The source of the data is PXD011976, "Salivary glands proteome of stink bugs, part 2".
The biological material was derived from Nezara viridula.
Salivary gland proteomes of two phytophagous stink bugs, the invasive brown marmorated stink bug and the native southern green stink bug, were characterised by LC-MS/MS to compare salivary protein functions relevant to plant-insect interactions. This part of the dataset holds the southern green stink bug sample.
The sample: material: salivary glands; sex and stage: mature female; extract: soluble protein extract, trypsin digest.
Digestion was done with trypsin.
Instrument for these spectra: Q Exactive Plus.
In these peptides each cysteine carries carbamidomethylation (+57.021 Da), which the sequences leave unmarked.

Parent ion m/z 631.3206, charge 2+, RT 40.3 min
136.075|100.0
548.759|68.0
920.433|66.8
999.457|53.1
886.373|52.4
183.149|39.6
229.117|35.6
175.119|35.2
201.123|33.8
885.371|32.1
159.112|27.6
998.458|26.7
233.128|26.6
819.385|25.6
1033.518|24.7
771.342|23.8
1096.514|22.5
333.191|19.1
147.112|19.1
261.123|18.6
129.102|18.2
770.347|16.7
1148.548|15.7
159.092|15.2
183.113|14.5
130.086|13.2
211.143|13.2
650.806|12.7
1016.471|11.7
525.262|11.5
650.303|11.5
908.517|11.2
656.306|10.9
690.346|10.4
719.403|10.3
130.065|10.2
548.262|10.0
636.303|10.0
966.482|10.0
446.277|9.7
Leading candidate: LDITEDELWK (confidence 0.99)
Modifications: none | Calculated monoisotopic mass: 1260.6238 Da | Mass error: +2.3 ppm | Bonds covered: 8 of 9 | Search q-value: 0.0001 | Order not shown by the fragments: D6-E7
Explained peaks: [(129.102, "y1-H2O"), (130.086, "y1-NH3"), (147.112, "y1"), (159.092, "imm. W"), (201.123, "a2"), (229.117, "b2"), (333.191, "y2"), (446.277, "y3"), (690.346, "y5"), (819.385, "y6"), (920.433, "y7"), (1033.518, "y8"), (1148.548, "y9")]